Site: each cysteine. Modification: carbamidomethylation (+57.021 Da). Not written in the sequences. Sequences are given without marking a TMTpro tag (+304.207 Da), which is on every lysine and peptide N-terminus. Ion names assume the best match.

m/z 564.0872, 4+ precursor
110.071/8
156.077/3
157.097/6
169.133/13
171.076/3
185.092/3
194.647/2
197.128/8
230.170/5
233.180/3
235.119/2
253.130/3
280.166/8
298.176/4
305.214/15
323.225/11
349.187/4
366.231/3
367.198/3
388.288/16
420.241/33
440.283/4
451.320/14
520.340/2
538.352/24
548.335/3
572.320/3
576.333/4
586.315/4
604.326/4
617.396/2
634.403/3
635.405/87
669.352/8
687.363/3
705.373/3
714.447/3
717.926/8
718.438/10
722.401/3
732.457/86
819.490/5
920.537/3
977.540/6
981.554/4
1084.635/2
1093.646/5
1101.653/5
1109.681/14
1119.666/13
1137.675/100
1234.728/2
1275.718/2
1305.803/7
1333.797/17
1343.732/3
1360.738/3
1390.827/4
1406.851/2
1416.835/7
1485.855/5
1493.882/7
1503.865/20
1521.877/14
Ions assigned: 451.320 -> y1, 538.352 -> y2, 635.405 -> y3, 732.457 -> y4, 819.490 -> y5, 920.537 -> y6, 420.241 -> b1, 604.326 -> b3, 705.373 -> b4, 1137.675 -> b5, 1234.728 -> b6, 1333.797 -> b7, 717.926 -> b8 2+, 1521.877 -> b9, 520.340 -> y2-H2O, 617.396 -> y3-H2O, 714.447 -> y4-H2O, 586.315 -> b3-H2O, 687.363 -> b4-H2O, 1119.666 -> b5-H2O, 1416.835 -> b8-H2O, 1503.865 -> b9-H2O, 576.333 -> a3, 1109.681 -> a5, 1305.803 -> a7, 1493.882 -> a9, 157.097 -> internal PS-CO, 169.133 -> internal PV-CO, 185.092 -> internal PS, 197.128 -> internal PV, 280.166 -> internal PVT-H2O, 298.176 -> internal PVT, 718.438 -> internal PSTK, 305.214 -> intact tag
Assignment: DPSTKPVTSPPSK
Match confidence: very high
Mods: only the fixed ones | Precursor mass error: -0.0 ppm | Bond coverage: 11 of 12 | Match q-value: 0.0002 | From protein: Inactive tyrosine-protein kinase PEAK1 (Peak1, D4A563) | Protein's organism: Rattus norvegicus | Precursor neutral mass: 2252.320 Da | Order taken from the database: P2-S3

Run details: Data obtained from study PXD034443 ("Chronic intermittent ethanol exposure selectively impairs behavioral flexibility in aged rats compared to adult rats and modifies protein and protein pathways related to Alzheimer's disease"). The analysed material came from Rattus norvegicus. Experimental condition: material: hippocampus; time: aged (70 weeks old at start); tmt mix: ethanol gavage and water gavage rats; fraction: 9. Proteins were proteolysed with trypsin. MS used: Q Exactive HF.